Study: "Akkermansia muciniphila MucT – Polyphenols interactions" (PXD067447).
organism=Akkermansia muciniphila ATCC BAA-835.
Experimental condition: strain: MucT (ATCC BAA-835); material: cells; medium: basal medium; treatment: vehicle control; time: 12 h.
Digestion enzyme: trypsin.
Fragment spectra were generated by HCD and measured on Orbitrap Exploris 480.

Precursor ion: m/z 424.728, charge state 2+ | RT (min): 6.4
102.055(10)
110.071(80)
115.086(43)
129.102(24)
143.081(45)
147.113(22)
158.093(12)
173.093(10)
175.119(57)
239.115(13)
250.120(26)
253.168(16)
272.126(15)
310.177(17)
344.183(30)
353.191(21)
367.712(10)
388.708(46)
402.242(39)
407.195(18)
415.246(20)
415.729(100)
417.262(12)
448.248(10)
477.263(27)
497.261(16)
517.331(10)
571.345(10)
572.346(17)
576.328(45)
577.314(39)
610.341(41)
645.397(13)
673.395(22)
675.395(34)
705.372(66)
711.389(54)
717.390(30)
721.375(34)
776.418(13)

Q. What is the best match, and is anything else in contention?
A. HTIQHGR
Est. probability: 98%

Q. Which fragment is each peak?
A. 110.071 immonium H, 158.093 y1-NH3, 175.119 y1, 239.115 b2, 415.729 p-H2O^2+, 497.261 y4, 610.341 y5, 711.389 y6